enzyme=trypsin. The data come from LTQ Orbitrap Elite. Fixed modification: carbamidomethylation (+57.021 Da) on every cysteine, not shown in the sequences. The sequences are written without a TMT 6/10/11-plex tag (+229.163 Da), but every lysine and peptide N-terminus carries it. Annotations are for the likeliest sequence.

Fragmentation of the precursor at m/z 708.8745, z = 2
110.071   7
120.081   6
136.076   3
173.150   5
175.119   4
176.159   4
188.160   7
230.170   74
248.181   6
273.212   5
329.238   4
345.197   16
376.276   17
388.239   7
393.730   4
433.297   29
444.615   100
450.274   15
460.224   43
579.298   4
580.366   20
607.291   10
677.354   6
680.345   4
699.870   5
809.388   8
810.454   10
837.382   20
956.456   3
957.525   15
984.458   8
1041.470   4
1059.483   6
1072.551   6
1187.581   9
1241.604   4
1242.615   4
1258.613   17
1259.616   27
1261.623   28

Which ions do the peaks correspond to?
immonium F (120.081), intact tag (230.170), b1 (345.197), y1 (376.276), y2 (433.297), b2 (460.224), a3 (579.298), y3 (580.366), b3 (607.291), precursor-H2O²⁺ (699.870), a5 (809.388), y5 (810.454), b5 (837.382), a6 (956.456), y6 (957.525), b6 (984.458), b7 (1041.470), y7 (1072.551)

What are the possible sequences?
DDFTEFGK
Reliability: confident, 99%

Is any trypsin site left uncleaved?
No.

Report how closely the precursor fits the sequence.
theoretical_mz=708.8742; error=+0.4 ppm.

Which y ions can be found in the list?
y1, y2, y3, y5, y6 and y7.